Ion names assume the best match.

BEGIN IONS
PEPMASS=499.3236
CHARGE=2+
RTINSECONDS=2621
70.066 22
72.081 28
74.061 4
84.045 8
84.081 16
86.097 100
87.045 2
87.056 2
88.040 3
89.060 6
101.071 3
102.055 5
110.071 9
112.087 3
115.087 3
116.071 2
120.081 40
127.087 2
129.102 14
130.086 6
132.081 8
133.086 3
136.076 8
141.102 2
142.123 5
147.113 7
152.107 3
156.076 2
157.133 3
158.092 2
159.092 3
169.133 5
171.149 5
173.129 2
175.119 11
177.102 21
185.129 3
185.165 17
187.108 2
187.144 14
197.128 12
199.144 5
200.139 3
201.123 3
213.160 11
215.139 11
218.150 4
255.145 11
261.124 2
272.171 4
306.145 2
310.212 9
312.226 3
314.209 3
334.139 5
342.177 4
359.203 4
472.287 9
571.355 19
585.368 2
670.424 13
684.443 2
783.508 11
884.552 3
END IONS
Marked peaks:
m/z 175.119: y1
m/z 272.171: y2
m/z 359.203: y3
m/z 472.287: y4
m/z 571.355: y5
m/z 670.424: y6
m/z 783.508: y7
m/z 884.552: y8
m/z 215.139: b2
m/z 158.092: y1-NH3
m/z 255.145: y2-NH3
m/z 342.177: y3-NH3
m/z 197.128: b2-H2O
m/z 310.212: b3-H2O
m/z 187.144: a2
m/z 171.149: int VV-CO
m/z 173.129: int IS-CO
m/z 185.165: int LV-CO
m/z 199.144: int VV
m/z 201.123: int IS
m/z 213.160: int LV
m/z 312.226: int LVV
m/z 314.209: int TLV
m/z 70.066: P immonium
m/z 72.081: V immonium
m/z 74.061: T immonium
m/z 86.097: L/I immonium
m/z 112.087: R-NH3 immonium
Possible identities:
1) LTLVVISPR: 99%
PTMs: none | Formula: C46H84N12O12 | Calculated mass: 996.6332 Da | Mass error: -0.5 ppm | Share of listed intensity explained: 61% | Bond coverage: 8 of 8 | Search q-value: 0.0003 | Order not shown by the fragments: none

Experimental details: The proteins were cleaved with trypsin. Fragmented by HCD.